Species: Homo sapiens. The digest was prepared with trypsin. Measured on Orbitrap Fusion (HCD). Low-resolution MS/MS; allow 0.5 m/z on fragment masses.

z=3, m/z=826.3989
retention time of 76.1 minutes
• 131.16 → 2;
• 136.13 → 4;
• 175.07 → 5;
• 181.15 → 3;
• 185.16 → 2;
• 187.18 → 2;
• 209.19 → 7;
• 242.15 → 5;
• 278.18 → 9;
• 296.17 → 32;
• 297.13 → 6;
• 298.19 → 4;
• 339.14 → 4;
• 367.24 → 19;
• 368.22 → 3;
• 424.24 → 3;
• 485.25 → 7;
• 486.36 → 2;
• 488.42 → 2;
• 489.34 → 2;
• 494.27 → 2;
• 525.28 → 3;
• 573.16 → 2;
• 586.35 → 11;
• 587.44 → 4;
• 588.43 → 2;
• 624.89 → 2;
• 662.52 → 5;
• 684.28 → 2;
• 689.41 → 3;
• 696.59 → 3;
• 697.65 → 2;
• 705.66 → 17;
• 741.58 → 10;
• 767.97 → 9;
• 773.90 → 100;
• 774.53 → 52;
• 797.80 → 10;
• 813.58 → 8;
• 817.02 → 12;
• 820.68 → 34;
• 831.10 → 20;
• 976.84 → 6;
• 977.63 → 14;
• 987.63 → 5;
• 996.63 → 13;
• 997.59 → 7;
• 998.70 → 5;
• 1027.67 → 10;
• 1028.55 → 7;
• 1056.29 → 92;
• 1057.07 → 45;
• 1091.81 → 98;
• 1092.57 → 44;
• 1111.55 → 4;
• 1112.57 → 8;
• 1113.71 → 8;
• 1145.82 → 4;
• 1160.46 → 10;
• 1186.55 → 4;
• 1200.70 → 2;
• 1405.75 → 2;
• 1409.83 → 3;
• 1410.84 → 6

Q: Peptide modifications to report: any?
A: None to report.

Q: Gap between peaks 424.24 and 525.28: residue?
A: Observed difference: 101.04. Matching residue: threonine (T). Residue mass: 101.05.

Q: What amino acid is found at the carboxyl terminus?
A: Arginine (R)

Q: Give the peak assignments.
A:
| m/z | ion |
|---|---|
| 175.07 | y1 |
| 488.42 | y4 |
| 996.63 | y8 |
| 1111.55 | y9 |
| 1405.75 | y11 |
| 831.10 | y13++ |
| 1027.67 | y16++ |
| 1056.29 | y17++ |
| 1091.81 | y18++ |
| 1160.46 | y19++ |
| 773.90 | y19+++ |
| 296.17 | b3 |
| 367.24 | b4 |
| 424.24 | b5 |
| 525.28 | b6 |
| 741.58 | b13++ |
| 767.97 | y19-H2O+++ |
| 278.18 | b3-H2O |
| 131.16 | a2 |
| 797.80 | y20+++ or b14-NH3++ |
| 820.68 | prec-H2O+++ |
| 136.13 | imm(Y) |
| 368.22 | b4 isotope |
| 997.59 | y8 isotope |

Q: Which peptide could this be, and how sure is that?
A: SAHAGTYEVRFFDEESYSLLR
Confidence in the match: near certain, 99%

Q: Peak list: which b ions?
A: b3, b4, b5, b6 and b13.

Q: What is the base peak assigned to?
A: What appears at m/z 773.90 is y19+++, namely the last 19 residues (HAGTYEVRFFDEESYSLLR), charge 3+.

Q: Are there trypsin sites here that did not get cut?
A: Count: 1. Location: after R10.

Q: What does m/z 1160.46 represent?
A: m/z: 1160.46 | Ion: y19++ | Description: the last 19 residues (HAGTYEVRFFDEESYSLLR), charge 2+